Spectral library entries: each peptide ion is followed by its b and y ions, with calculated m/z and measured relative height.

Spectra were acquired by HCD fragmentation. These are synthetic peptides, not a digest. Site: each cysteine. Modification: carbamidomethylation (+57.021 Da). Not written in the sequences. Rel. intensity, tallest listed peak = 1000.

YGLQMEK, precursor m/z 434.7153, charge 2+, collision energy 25
705.360,1000 <y(6)>
648.339,323 <y(5)>
147.113,274 <y(1)>
221.092,207 <b(2)>
535.254,157 <y(4)>
407.196,121 <y(3)>
276.155,64 <y(2)>
334.176,58 <b(3)>
324.673,45 <y(5)(2+)>
462.235,26 <b(4)>
722.318,10 <b(6)>
593.275,9 <b(5)>

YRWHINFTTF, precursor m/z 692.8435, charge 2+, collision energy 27
509.256,1000 <b(7)(2+)>
435.722,905 <b(6)(2+)>
559.780,799 <b(8)(2+)>
756.394,701 <b(5)>
267.134,579 <y(2)>
643.310,530 <b(4)>
610.304,497 <b(9)(2+)>
870.437,454 <b(6)>
1118.553,348 <b(8)>
1017.505,346 <b(7)>
166.086,290 <y(1)>
368.182,116 <y(3)>
320.172,108 <b(2)>
506.251,95 <b(3)>
378.701,78 <b(5)(2+)>
1219.601,70 <b(9)>
515.250,63 <y(4)>
629.293,62 <y(5)>
1065.515,60 <y(8)>
879.436,59 <y(7)>
440.222,27 <y(7)(2+)>

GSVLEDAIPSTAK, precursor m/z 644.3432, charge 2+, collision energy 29
503.282,1000 <y(5)>
931.473,544 <y(9)>
802.430,469 <y(8)>
244.129,268 <b(3)>
1044.557,233 <y(10)>
687.404,170 <y(7)>
616.366,162 <y(6)>
357.213,81 <b(4)>
672.320,48 <b(7)>
785.404,39 <b(8)>
319.198,35 <y(3)>
486.256,32 <b(5)>
406.230,31 <y(4)>
218.150,26 <y(2)>
522.782,25 <y(10)(2+)>
147.113,21 <y(1)>
145.061,13 <b(2)>
601.283,11 <b(6)>
1143.626,8 <y(11)>
572.316,6 <y(11)(2+)>

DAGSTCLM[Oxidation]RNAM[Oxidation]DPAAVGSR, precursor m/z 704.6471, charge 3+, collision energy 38
657.368,1000 <y(7)>
187.071,253 <b(2)>
489.278,135 <y(5)>
244.093,133 <b(3)>
560.315,99 <y(6)>
175.119,96 <y(1)>
772.395,81 <y(8)>
329.188,76 <y(7)(2+)>
418.241,76 <y(4)>
319.172,73 <y(3)>
630.809,41 <y(12)(2+)>
760.869,32 <y(14)(2+)>
891.408,32 <y(16)(2+)>
331.125,31 <b(4)>
919.430,13 <y(9)>
963.435,13 <y(18)(2+)>
840.884,12 <y(15)(2+)>

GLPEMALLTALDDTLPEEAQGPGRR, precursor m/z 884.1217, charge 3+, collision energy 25
913.456,1000 <y(17)(2+)>
969.998,780 <y(18)(2+)>
1062.058,682 <y(20)(2+)>
1026.540,618 <y(19)(2+)>
862.932,533 <y(16)(2+)>
397.208,474 <b(4)>
1127.578,437 <y(21)(2+)>
712.370,384 <b(7)>
827.413,374 <y(15)(2+)>
599.286,332 <b(6)>
713.358,329 <y(13)(2+)>
1192.100,308 <y(22)(2+)>
825.454,301 <b(8)>
268.166,241 <b(3)>
528.249,229 <b(5)>
655.844,199 <y(12)(2+)>
770.871,114 <y(14)(2+)>
926.502,104 <b(9)>
548.778,71 <y(10)(2+)>
175.119,57 <y(1)>
870.454,57 <y(8)>
997.539,47 <b(10)>
741.411,40 <y(7)>
500.252,38 <y(9)(2+)>
371.209,38 <y(7)(2+)>
435.731,22 <y(8)(2+)>

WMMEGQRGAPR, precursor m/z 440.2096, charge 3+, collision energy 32
566.771,1000 <y(10)(2+)>
501.251,866 <y(9)(2+)>
371.209,247 <y(7)(2+)>
435.731,204 <y(8)(2+)>
175.119,137 <y(1)>
400.230,86 <y(4)>
272.172,83 <y(2)>
343.209,21 <y(3)>
318.127,20 <b(2)>
976.413,12 <b(8)>
870.454,8 <y(8)>
342.699,8 <y(6)(2+)>
278.669,7 <y(5)(2+)>

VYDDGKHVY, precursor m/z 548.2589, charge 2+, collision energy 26
833.379,1000 <y(7)>
498.725,532 <y(8)(2+)>
457.722,396 <b(8)(2+)>
263.139,300 <b(2)>
996.442,287 <y(8)>
815.368,277 <b(7)>
718.352,163 <y(6)>
408.188,148 <b(7)(2+)>
281.150,131 <y(2)>
182.081,121 <y(1)>
417.193,115 <y(7)(2+)>
418.208,103 <y(3)>
603.325,98 <y(5)>
378.166,90 <b(3)>
914.437,84 <b(8)>
493.193,42 <b(4)>
678.309,18 <b(6)>

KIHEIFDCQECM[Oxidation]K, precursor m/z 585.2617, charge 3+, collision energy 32
583.221,1000 <y(4)>
442.237,898 <b(7)(2+)>
621.372,888 <b(5)>
454.179,758 <y(3)>
508.288,691 <b(4)>
883.467,601 <b(7)>
711.280,481 <y(5)>
871.311,471 <y(6)>
986.338,420 <y(7)>
379.245,415 <b(3)>
294.148,366 <y(2)>
522.253,352 <b(8)(2+)>
768.440,339 <b(6)>
436.159,329 <y(6)(2+)>
384.724,314 <b(6)(2+)>
147.113,261 <y(1)>
311.190,243 <b(5)(2+)>
254.648,177 <b(4)(2+)>
1133.406,160 <y(8)>
1043.498,147 <b(8)>
586.282,107 <b(9)(2+)>
567.207,91 <y(8)(2+)>
242.186,88 <b(2)>
650.803,84 <b(10)(2+)>
756.799,50 <y(11)(2+)>
1171.556,31 <b(9)>
493.672,27 <y(7)(2+)>
1300.599,25 <b(10)>
1246.490,24 <y(9)>

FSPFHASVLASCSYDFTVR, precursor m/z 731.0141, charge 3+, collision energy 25
887.426,1000 <y(7)>
800.394,622 <y(6)>
1134.488,564 <y(9)>
637.330,505 <y(5)>
1047.456,428 <y(8)>
986.509,413 <b(9)>
1057.547,380 <b(10)>
524.232,345 <y(8)(2+)>
873.425,333 <b(8)>
522.303,305 <y(4)>
567.748,251 <y(9)(2+)>
529.277,222 <b(10)(2+)>
978.967,215 <y(17)(2+)>
1205.526,200 <y(10)>
235.108,189 <b(2)>
687.325,185 <b(6)>
375.235,151 <y(3)>
493.758,121 <b(9)(2+)>
1144.579,111 <b(11)>
572.793,110 <b(11)(2+)>
175.119,109 <y(1)>
400.701,65 <y(6)(2+)>
603.266,61 <y(10)(2+)>
659.808,51 <y(11)(2+)>
696.324,50 <b(13)(2+)>
835.369,50 <b(15)(2+)>
774.357,38 <b(7)>

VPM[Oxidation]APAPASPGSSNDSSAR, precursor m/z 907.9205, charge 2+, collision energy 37
1400.640,1000 <y(15)>
1232.550,833 <y(13)>
977.428,766 <y(10)>
420.220,604 <y(4)>
1064.460,342 <y(11)>
415.201,202 <b(4)>
344.164,181 <b(3)>
1303.587,178 <y(14)>
736.322,156 <y(7)>
1135.497,134 <y(12)>
1471.677,129 <y(16)>
175.119,113 <y(1)>
197.128,112 <b(2)>
583.291,102 <b(6)>
616.779,101 <y(13)(2+)>
532.734,98 <y(11)(2+)>
880.375,74 <y(9)>

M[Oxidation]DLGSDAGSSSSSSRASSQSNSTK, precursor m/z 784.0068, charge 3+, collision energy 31
987.933,1000 <y(21)(2+)>
263.070,571 <b(2)>
858.393,417 <y(18)(2+)>
822.875,373 <y(17)(2+)>
376.154,335 <b(3)>
915.907,270 <y(19)(2+)>
959.423,256 <y(20)(2+)>
1044.475,225 <y(22)(2+)>
751.358,92 <y(7)>
794.364,73 <y(16)(2+)>
750.848,71 <y(15)(2+)>
248.160,65 <y(2)>
335.193,63 <y(3)>
1101.989,63 <y(23)(2+)>
663.816,50 <y(13)(2+)>
838.390,42 <y(8)>
147.113,41 <y(1)>
707.332,36 <y(14)(2+)>

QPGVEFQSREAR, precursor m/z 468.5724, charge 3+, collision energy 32
511.754,1000 <y(8)(2+)>
589.799,963 <y(10)(2+)>
447.233,491 <y(7)(2+)>
175.119,218 <y(1)>
246.156,204 <y(2)>
638.326,108 <y(11)(2+)>
561.289,95 <y(9)(2+)>
226.119,60 <b(2)>
615.299,57 <b(11)(2+)>
373.699,45 <y(6)(2+)>
515.259,42 <b(9)(2+)>
309.670,38 <y(5)(2+)>
266.154,27 <y(4)(2+)>
283.140,24 <b(3)>